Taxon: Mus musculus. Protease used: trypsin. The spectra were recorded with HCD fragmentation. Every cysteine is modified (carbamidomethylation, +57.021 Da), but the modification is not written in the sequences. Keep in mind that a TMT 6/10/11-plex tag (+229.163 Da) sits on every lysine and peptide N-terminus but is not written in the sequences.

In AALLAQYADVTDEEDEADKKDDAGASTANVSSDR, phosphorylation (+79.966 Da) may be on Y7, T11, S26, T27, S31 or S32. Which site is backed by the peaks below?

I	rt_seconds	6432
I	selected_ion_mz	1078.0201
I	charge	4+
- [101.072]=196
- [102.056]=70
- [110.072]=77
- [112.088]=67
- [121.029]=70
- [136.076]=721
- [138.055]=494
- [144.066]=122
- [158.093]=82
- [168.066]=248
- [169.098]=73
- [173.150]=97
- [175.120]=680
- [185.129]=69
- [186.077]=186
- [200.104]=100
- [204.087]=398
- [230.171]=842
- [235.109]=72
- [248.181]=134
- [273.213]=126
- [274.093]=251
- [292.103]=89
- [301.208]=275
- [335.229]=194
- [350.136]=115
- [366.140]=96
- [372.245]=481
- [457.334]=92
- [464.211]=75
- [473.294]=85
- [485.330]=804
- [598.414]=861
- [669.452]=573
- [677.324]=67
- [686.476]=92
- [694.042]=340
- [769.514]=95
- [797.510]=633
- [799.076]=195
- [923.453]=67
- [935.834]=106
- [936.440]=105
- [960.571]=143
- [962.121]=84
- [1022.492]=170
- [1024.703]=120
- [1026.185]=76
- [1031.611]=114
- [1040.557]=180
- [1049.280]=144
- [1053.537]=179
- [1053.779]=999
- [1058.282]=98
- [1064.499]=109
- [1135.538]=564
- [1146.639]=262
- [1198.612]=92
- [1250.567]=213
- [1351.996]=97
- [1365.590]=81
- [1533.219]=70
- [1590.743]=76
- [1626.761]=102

The modification is on T11: AALLAQYADVT[Phospho]DEEDEADKKDDAGASTANVSSDR. The evidence from b7 at 960.571, b8 at 1031.611 and b9 at 1146.639 fits T11 and not Y7. y16^3+ at 694.042, y12 at 1135.538 and y13 at 1250.567 can be explained by T11 but not by S26. Ion(s) y16^3+ at 694.042, y12 at 1135.538 and y13 at 1250.567: match for T11, no match for T27.

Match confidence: secure, 99%
Labelled peaks: 175.120 y1, 464.211 y4, 677.324 y6, 936.440 y9, 1064.499 y11, 1135.538 y12, 1250.567 y13, 1365.590 y14, 1040.557 y16^2+, 694.042 y16^3+, 799.076 y19^3+, 923.453 y22^3+, 301.208 b1, 372.245 b2, 485.330 b3, 598.414 b4, 669.452 b5, 797.510 b6, 960.571 b7, 1031.611 b8, 1146.639 b9, 158.093 y1-NH3, 1590.743 y26-H3PO4^2+, 273.213 a1, 457.334 a3, 769.514 a6, 1053.537 precursor-H3PO4^4+, 185.129 internal AL, 200.104 internal AQ, 235.109 internal YA, 350.136 internal YAD, 473.294 internal DK, 101.072 imm. Q, 102.056 imm. E, 112.088 imm. R-NH3, 136.076 imm. Y, 230.171 intact tag